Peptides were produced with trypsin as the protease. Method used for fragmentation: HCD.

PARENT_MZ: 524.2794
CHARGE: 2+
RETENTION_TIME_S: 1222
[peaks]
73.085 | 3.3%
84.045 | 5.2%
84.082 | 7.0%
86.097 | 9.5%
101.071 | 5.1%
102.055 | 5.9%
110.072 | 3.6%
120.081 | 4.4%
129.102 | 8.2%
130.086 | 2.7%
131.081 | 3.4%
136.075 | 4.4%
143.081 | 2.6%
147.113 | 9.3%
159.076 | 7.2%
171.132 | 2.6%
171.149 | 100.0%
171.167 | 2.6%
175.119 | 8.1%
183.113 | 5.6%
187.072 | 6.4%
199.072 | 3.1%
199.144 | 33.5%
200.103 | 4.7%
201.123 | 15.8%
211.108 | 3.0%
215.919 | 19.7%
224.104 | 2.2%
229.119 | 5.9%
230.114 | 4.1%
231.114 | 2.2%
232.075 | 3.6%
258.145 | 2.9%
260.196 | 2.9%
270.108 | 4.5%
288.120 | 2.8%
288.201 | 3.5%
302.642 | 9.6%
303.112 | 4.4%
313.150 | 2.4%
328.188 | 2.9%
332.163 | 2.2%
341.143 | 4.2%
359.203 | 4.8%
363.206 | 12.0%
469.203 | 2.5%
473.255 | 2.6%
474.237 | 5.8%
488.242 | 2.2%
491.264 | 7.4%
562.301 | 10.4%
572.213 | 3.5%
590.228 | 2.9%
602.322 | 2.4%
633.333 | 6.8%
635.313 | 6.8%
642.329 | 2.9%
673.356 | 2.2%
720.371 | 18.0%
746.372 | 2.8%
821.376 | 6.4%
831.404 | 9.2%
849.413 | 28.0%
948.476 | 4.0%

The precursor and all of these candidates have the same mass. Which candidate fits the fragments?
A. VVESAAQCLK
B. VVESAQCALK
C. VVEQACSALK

VVESAAQCLK, option A.

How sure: near certain
Fragment matches: y(1) 147.113; y(2) 260.196; y(3) 363.206; y(4) 491.264; y(5) 562.301; y(6) 633.333; y(7) 720.371; y(8) 849.413; y(9) 948.476; b(2) 199.144; b(3) 328.188; y(1)-18 129.102; y(1)-17 130.086; y(4)-18 473.255; y(4)-17 474.237; y(8)-18 831.404; a(2) 171.149; internal SA-28 131.081; internal AA 143.081; internal SA 159.076; internal AQ 200.103; internal VE-28 201.123; internal VE-18 211.108; internal VE 229.119; internal SAA 230.114; internal QC 232.075; internal ESA-18 270.108; internal ESA 288.120; internal AQC 303.112; E-18 immonium 84.045; K-17 immonium 84.082; L/I immonium 86.097; Q immonium 101.071; E immonium 102.055